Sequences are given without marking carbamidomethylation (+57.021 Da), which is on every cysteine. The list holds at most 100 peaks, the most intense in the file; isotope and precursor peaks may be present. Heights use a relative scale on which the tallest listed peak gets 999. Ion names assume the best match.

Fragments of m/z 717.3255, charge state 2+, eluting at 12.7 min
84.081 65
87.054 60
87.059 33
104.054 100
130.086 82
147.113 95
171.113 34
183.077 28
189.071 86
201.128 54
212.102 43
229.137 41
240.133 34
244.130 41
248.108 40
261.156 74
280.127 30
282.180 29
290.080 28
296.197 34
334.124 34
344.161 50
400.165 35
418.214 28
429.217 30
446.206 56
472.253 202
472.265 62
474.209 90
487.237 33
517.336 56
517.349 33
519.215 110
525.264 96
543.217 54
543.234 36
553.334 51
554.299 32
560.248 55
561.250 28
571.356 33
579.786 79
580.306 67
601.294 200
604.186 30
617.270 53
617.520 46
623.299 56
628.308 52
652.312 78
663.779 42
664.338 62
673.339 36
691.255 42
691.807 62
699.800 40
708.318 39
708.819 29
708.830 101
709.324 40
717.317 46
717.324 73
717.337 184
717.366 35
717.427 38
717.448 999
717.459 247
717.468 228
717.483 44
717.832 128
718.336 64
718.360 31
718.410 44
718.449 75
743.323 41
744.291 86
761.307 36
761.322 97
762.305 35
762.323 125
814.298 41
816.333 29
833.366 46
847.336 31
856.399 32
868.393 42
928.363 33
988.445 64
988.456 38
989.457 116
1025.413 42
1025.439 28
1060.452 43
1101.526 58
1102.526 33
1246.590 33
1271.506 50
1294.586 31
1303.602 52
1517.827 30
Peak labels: 84.081 imm(K-NH3) | 87.054 imm(N) | 104.054 imm(M) | 130.086 y1-NH3 | 147.113 y1 | 189.071 b2 | 244.130 y2-NH3 | 248.108 a3 | 261.156 y2 | 418.214 a5 | 446.206 b5 | 472.253 y4 | 543.217 b6-NH3 | 560.248 b6 | 561.250 b6 M+1 | 579.786 y10 2+ | 601.294 y5 | 623.299 y11 2+ | 673.339 b7 | 708.318 prec-H2O 2+ | 708.819 prec-H2O 2+ M+1 | 708.830 prec-NH3 2+ | 709.324 prec-H2O 2+ M+2 | 743.323 y6-H2O | 744.291 y6-NH3 | 761.322 y6 | 816.333 b8-NH3 | 833.366 b8 | 856.399 y7-H2O | 988.456 y8 | 1101.526 y9 | 1102.526 y9 M+1
Proposed peptides:
#1 MGSGLNLCEPNNK | 0.99
Formula: C57H96N18O21S2
Backbone bonds with an ion: 10 of 12
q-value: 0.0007
Protein's organism: Homo sapiens
Observed mass: 1432.636 Da

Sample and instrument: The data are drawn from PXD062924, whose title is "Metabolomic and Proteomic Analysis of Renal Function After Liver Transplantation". The origin of the sample is Homo sapiens. Serum from liver transplant recipients with normal or impaired kidney function after transplantation, plus one patient whose kidney function recovered, was profiled by untargeted metabolomics and proteomics at 2 and 5 weeks post-transplant. The runs deposited here are repeated iterative MS/MS acquisitions of a pooled, albumin and immunoglobulin depleted serum digest used for peptide identification. The sample: run type: pooled QC; method: iterative MS/MS, 8 µl injection, HSA/immunoglobulin depleted. The sample was digested using trypsin. The peptide ions were fragmented by CID.